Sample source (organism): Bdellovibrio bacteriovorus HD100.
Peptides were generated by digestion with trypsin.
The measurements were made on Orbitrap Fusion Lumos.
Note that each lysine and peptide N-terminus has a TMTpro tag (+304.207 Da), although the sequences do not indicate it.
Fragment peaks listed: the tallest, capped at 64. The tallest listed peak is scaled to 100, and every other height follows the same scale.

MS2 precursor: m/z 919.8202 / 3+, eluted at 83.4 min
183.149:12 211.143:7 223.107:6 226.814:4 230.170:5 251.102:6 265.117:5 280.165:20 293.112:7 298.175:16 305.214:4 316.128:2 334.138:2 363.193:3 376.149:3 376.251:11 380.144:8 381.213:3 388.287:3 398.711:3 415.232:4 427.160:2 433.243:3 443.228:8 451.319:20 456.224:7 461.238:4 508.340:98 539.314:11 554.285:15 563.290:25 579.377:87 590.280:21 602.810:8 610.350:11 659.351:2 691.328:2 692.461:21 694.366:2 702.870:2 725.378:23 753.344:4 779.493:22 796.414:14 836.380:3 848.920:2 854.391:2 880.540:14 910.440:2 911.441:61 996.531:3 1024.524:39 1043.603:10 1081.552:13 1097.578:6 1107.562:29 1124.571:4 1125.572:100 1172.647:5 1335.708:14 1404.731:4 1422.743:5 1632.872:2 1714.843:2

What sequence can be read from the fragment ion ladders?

Precursor at m/z 919.8202 and 3+, hence neutral mass 2756.439 Da.

Starting from water plus a proton (19.018), the y series reads from the C-terminus:
y1 451.319: +432.301 = K(+304.21)
y2 508.340: +57.021 = G
y3 579.377: +71.037 = A
y4 692.461: +113.084 = L/I
y5 779.493: +87.032 = S
y6 880.540: +101.047 = T
y7 1043.603: +163.063 = Y
y8 1172.647: +129.044 = E
y 1632.872: +460.225 = residues not identified by this step
End of the y ladder to MH+: 1124.57 = residues not identified by this step

Series: b; read from: N-terminus; start: a proton (1.007):
b1 376.251: +375.244 = A with the terminal +304.21
b2 539.314: +163.063 = Y
b3 610.350: +71.036 = A
b4 725.378: +115.028 = D
b5 796.414: +71.036 = A
b6 911.441: +115.027 = D
b7 1024.524: +113.083 = L/I
b8 1125.572: +101.048 = T
b10 1335.708: +210.136 = possibly L/I + P (order not shown)
b11 1422.743: +87.035 = S
b13 1714.843: +292.100 = possibly E + Y (order not shown)

From b 1422.743, y 1172.647 and the neutral mass: 163.06 = Y

Sequence with mass gaps: AYADADLT[210.136]SYEYTSLAGK. L stands for leucine or isoleucine, which have the same mass.

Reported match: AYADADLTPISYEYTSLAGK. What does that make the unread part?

210.136 Da is PI, whose residues add up to 210.137.
Whole peptide: calculated 2756.441 Da, measured 2756.439.

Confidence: 99%
Fragment annotation:
mz,ion
1125.572,b8
508.340,y2
579.377,y3
911.441,b6
1024.524,b7
1107.562,b8-H2O
725.378,b4
779.493,y5
692.461,y4
590.280,int(PISYE)
280.165,int(PIS-H2O)
451.319,y1
298.175,int(PIS)
880.540,y6
796.414,b5
1335.708,b10
183.149,int(PI-CO)
610.350,b3
539.314,b2
376.251,b1
1043.603,y7
380.144,int(SYE)
211.143,int(PI)
293.112,int(YE)
223.107,int(SY-CO)
251.102,int(SY)
1097.578,a8
1422.743,b11
265.117,int(YT)
1172.647,y8
305.214,cleaved tag
753.344,int(PISYEY)
461.238,int(PISY)
1404.731,b11-H2O
996.531,a7
659.351,y9-H2O(2+)
1714.843,b13
702.870,y10-H2O(2+)
1632.872,y12